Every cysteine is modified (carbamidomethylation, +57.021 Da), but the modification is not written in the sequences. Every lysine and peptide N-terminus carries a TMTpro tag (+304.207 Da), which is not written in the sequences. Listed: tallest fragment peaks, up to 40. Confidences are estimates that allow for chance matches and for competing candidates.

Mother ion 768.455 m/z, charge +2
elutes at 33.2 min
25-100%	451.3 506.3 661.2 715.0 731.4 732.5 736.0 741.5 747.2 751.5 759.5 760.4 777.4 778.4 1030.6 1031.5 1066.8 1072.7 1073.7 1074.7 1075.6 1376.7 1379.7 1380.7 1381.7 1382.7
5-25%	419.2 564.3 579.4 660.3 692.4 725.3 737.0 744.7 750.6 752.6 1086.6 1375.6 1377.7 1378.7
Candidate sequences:
1. NSPGVPTGAK (0.99)
Modifications: only the fixed ones; Formula: C55[13C]14H116N14[15N]4O20; Matched intensity: 29%; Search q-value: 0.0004; Protein match: Golgin subfamily A member 2 (GOLGA2, Q08379); Taxon: Homo sapiens; Precursor neutral mass: 1534.895 Da; Order not fixed by the main ion series: P3-G4, P6-T7, G8-A9
Annotation:
419.2 b1
451.3 y1
506.3 b2
579.4 y3
660.3 b4
759.5 precursor-H2O^2
777.4 y5
778.4 y5 13C
1030.6 y8

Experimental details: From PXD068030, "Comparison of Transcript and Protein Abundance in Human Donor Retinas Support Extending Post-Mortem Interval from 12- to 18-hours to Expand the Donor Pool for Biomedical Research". The sample material stems from Homo sapiens. Conditions of this sample: material: retina (macular punch inferior to fovea); mixed in multiplex: post-mortem interval 12 h and 18 h, 7 donors; fraction: high pH fraction 24% acetonitrile. Peptides were produced with trypsin as the protease. The spectra come from Orbitrap Eclipse, and fragmentation was by CID. Fragment tolerance: 0.5 m/z.